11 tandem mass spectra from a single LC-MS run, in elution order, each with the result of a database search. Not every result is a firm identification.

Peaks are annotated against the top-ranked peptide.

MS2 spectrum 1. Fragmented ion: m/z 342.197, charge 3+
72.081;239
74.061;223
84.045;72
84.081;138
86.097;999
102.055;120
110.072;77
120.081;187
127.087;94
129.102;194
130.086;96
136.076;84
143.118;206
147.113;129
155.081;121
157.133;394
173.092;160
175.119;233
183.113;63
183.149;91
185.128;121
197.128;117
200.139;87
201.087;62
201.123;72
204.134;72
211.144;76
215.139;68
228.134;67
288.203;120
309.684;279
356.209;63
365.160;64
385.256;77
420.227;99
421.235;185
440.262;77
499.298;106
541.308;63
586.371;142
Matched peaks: 147.113 (y1), 74.061 (y1(2+)), 541.308 (y4), 356.209 (y6(2+)), 201.087 (b2), 129.102 (y1-H2O), 130.086 (y1-NH3), 173.092 (a2), 72.081 (imm(V)), 84.045 (imm(E-H2O)), 84.081 (imm(K-NH3)), 86.097 (imm(L/I)), 102.055 (imm(E)), 110.072 (imm(H))
Likeliest peptide: AEIAVH[Carbamidomethyl]SLK
Confidence in the match: 50%

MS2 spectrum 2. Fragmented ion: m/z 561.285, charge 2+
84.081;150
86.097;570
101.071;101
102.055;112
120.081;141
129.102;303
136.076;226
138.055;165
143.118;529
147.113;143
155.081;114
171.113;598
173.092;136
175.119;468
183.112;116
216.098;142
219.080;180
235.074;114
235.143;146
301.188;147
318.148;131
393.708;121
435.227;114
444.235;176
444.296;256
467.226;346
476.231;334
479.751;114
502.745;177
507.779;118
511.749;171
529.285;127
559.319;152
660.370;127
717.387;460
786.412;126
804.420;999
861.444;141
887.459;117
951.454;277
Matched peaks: 175.119 (y1), 444.296 (y4), 559.319 (y5), 660.370 (y6), 717.387 (y7), 804.420 (y8), 951.454 (y9), 476.231 (y9(2+)), 511.749 (y10(2+)), 171.113 (b2), 318.148 (b3), 786.412 (y8-H2O), 393.708 (y8-H2O(2+)), 887.459 (y9-CH4SO), 444.235 (y9-CH4SO(2+)), 467.226 (y9-H2O(2+)), 479.751 (y10-CH4SO(2+)), 502.745 (y10-H2O(2+)), 143.118 (a2), 529.285 (prec-CH4SO(2+)), 219.080 (internal AM[Oxidation]), 235.074 (internal M[Oxidation]S), 86.097 (imm(L/I))
Likeliest peptide: VAM[Oxidation]SGTDGLVR
Confidence in the match: 99%
Mods: oxidation on M3
Explained intensity: 73%
Backbone bonds with an ion: 8 of 10

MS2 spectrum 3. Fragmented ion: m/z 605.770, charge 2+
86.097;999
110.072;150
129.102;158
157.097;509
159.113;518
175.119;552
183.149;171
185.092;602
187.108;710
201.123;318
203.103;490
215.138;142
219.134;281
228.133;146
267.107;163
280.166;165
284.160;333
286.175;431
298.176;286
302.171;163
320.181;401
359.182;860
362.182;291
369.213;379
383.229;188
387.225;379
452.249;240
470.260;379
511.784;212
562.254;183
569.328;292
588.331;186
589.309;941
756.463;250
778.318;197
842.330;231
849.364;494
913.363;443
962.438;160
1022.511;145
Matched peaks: 175.119 (y1), 842.330 (y6), 913.363 (y7), 562.254 (y9(2+)), 185.092 (b2), 298.176 (b3), 369.213 (b4), 849.364 (y7-CH4SO), 280.166 (b3-H2O), 157.097 (a2), 86.097 (imm(L/I))
Likeliest peptide: SPIANM[Dioxidation]M[Oxidation]GWR
Confidence in the match: 60%
Competing matches: SPIANMM[Oxidation]GW[Dioxidation]R - 20%; SPIANM[Dioxidation]MGW[Oxidation]R - 5%
Too few site-determining ions to place the modification firmly.

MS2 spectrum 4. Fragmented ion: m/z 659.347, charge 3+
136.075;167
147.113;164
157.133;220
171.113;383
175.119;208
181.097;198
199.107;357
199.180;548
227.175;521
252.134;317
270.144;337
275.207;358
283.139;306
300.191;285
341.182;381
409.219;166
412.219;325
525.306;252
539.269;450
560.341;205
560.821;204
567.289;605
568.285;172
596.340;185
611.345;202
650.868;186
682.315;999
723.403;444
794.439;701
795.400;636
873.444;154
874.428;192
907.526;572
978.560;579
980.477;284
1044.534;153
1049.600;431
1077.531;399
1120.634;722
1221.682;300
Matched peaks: 175.119 (y1), 409.219 (y3), 567.289 (y5), 682.315 (y6), 795.400 (y7), 980.477 (y9), 1077.531 (y10), 539.269 (y10(2+)), 227.175 (b2), 794.439 (b8-NH3), 199.180 (a2), 283.139 (internal PGQ), 300.191 (internal LVS), 412.219 (internal LNSP)
Likeliest peptide: LLVSNGLNSPGQLDSASFR picked at isotope +1
Confidence in the match: 90%
Mods: none
Explained intensity: 45%
Backbone bonds with an ion: 8 of 18

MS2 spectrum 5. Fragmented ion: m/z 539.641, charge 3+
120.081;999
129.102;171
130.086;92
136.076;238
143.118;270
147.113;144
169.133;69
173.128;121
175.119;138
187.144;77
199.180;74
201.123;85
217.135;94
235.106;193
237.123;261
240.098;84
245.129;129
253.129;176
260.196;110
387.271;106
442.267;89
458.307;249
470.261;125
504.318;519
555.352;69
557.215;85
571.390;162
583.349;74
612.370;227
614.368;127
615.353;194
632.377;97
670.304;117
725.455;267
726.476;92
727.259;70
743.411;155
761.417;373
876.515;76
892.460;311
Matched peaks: 147.113 (y1), 260.196 (y2), 504.318 (y4), 632.377 (y5), 761.417 (y6), 892.460 (y7), 612.370 (b5), 725.455 (b6), 129.102 (y1-H2O), 130.086 (y1-NH3), 615.353 (y5-NH3), 743.411 (y6-H2O), 143.118 (a1), 217.135 (internal PF-CO), 245.129 (internal PF), 442.267 (internal KELA), 120.081 (imm(F))
Likeliest peptide: [Carbamidomethyl]-LKELALMEQPFIK
Confidence in the match: 50%
Competing matches: LK[Carbamidomethyl]ELALMEQPFIK - 15%; LKE[Carbamidomethyl]LALMEQPFIK - 5%
Too few site-determining ions to place the modification firmly.

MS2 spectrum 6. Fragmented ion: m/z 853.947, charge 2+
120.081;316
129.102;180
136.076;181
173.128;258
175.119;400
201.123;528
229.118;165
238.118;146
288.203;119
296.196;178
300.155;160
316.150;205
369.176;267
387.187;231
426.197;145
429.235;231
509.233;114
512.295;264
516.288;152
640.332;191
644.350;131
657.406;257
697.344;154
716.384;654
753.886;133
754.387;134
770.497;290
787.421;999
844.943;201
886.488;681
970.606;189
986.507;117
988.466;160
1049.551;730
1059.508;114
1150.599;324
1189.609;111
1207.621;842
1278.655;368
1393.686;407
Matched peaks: 175.119 (y1), 288.203 (y2), 512.295 (y4), 716.384 (y6), 787.421 (y7), 886.488 (y8), 1049.551 (y9), 1150.599 (y10), 1207.621 (y11), 1278.655 (y12), 1393.686 (y13), 697.344 (y13(2+)), 753.886 (y14(2+)), 201.123 (b2), 429.235 (b4), 1189.609 (y11-H2O), 296.196 (b3-H2O), 640.332 (b7-H2O), 173.128 (a2), 844.943 (prec-H2O(2+)), 229.118 (internal ID), 300.155 (internal IDA), 316.150 (internal SID), 387.187 (internal SIDA), 120.081 (imm(F)), 136.076 (imm(Y)), 754.387 (y14(2+) isotope)
Likeliest peptide: LSIDAGTYVAGFSHLR
Confidence in the match: 99%
Mods: none
Explained intensity: 80%
Backbone bonds with an ion: 12 of 15

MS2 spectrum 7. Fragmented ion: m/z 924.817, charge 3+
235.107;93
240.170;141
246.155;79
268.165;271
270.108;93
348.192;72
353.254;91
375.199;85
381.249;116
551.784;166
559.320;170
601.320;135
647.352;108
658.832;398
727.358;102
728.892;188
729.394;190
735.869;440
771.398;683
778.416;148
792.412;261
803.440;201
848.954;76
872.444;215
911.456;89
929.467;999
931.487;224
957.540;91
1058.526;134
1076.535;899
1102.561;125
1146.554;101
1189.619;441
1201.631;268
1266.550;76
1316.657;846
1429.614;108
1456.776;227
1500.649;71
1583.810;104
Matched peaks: 246.155 (y2), 375.199 (y3), 559.320 (y5), 771.398 (y7), 872.444 (y8), 929.467 (y9), 1076.535 (y10), 1189.619 (y11), 1456.776 (y14), 728.892 (y14(2+)), 647.352 (b5), 803.440 (b7), 1102.561 (b10), 551.784 (b10(2+)), 1201.631 (b11), 601.320 (b11(2+)), 1316.657 (b12), 658.832 (b12(2+)), 735.869 (b14(2+)), 1583.810 (b15), 792.412 (b15(2+)), 848.954 (b16(2+)), 911.456 (y9-H2O), 1058.526 (y10-H2O), 727.358 (b14-NH3(2+)), 268.165 (internal PGL), 270.108 (internal DPG), 381.249 (internal PGLL), 729.394 (y14(2+) isotope)
Likeliest peptide: LPEH[Carbamidomethyl]IGVQGNVDPGLLFGTPDAIEAR
Confidence in the match: 20%
Competing matches: [Carbamidomethyl]-LPEHIGVQGNVDPGLLFGTPDAIEAR - 15%; LPE[Carbamidomethyl]HIGVQGNVDPGLLFGTPDAIEAR - 5%
Too few site-determining ions to place the modification firmly.

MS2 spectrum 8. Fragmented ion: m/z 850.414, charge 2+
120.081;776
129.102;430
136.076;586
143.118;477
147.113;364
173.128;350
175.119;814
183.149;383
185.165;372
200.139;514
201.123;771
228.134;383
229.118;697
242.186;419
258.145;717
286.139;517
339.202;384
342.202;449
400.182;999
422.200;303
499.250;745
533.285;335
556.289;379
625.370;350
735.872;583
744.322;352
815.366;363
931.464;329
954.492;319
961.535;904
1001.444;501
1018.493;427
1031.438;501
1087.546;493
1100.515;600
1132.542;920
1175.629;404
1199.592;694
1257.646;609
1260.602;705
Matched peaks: 175.119 (y1), 556.289 (y4), 931.464 (y7), 1018.493 (y8), 1132.542 (y9), 1260.602 (y10), 735.872 (y12(2+)), 422.200 (b5-NH3), 339.202 (internal PLQ), 120.081 (imm(F)), 136.076 (imm(Y))
Likeliest peptide: GGNPLQNSFEVFYAR picked at isotope +1
Confidence in the match: 90%
Competing matches: GGN[Deamidated]PLQNSFEVFYAR - 10%
Either deamidation, or the instrument picked a heavier isotope.
Mods: none
Explained intensity: 29%
Backbone bonds with an ion: 7 of 14

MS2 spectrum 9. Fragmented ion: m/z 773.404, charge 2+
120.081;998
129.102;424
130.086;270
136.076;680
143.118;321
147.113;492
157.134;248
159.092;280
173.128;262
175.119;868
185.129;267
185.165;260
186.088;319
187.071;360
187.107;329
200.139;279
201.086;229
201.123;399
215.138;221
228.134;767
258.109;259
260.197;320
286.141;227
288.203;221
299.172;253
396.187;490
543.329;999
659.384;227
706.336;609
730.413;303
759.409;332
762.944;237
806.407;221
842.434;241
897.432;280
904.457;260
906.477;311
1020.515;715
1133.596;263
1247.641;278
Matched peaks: 147.113 (y1), 260.197 (y2), 543.329 (y4), 759.409 (y6), 906.477 (y7), 1020.515 (y8), 1133.596 (y9), 1247.641 (y10), 228.134 (b3), 299.172 (b4), 129.102 (y1-H2O), 130.086 (y1-NH3), 396.187 (b5-NH3), 200.139 (a3), 157.134 (internal LA-CO), 185.129 (internal LA), 186.088 (internal AN), 120.081 (imm(F)), 159.092 (imm(W))
Likeliest peptide: GGLANLNFTDPWIK
Confidence in the match: 99%
Mods: none
Explained intensity: 54%
Backbone bonds with an ion: 9 of 13

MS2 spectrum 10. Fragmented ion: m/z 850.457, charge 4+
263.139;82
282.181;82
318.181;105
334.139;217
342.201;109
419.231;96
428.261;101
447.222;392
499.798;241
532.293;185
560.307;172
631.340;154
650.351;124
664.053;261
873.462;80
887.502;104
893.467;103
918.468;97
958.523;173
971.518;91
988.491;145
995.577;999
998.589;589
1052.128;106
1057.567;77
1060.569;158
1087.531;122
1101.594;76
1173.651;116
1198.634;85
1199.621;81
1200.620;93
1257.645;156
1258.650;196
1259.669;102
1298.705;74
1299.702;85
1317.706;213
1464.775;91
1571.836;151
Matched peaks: 998.589 (y9), 499.798 (y9(2+)), 1298.705 (y12), 971.518 (b9), 1571.836 (b15), 1199.621 (b23(2+)), 282.181 (b3-H2O), 1299.702 (y12 isotope)
Likeliest peptide: VTVTGEVERPGVFSLPTQAEGGWPTLVDVVQK picked at isotope +3
Confidence in the match: 60%

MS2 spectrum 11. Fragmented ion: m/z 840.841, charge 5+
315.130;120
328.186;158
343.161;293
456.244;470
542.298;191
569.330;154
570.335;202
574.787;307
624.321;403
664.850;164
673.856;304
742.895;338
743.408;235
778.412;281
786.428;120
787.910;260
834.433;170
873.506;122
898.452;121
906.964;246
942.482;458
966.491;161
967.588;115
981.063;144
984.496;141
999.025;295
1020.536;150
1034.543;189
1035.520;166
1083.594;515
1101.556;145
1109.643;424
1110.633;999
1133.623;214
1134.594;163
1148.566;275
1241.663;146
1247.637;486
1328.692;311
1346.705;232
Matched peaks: 786.428 (y6), 1083.594 (y9), 542.298 (y9(2+)), 1241.663 (y11), 1328.692 (y12), 664.850 (y12(2+)), 742.895 (y14(2+)), 778.412 (y15(2+)), 906.964 (y17(2+)), 942.482 (y18(2+)), 999.025 (y19(2+)), 1034.543 (y20(2+)), 456.244 (b4), 569.330 (b5), 1148.566 (b11), 574.787 (b11(2+)), 1247.637 (b12), 624.321 (b12(2+)), 1346.705 (b13), 673.856 (b13(2+)), 787.910 (b15(2+)), 1101.556 (b21(2+)), 898.452 (y17-NH3(2+)), 315.130 (internal ADQ), 328.186 (internal VID), 343.161 (internal SGTP), 570.335 (b5 isotope)
Likeliest peptide: VINELDGHAQAVVIDIEADQAIAEQAGVSGTPTVQLFHNK picked at isotope +2
Confidence in the match: 90%
Mods: none
Explained intensity: 69%
Backbone bonds with an ion: 16 of 39

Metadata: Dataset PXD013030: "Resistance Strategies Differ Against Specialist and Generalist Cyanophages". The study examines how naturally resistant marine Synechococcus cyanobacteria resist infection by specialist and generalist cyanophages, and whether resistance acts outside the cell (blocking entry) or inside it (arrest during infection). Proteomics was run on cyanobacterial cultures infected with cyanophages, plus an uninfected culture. The sample: organism: Synechococcus; treatment: cyanophage infection. Proteolysis was carried out with trypsin. Acquisition: HCD on Q Exactive.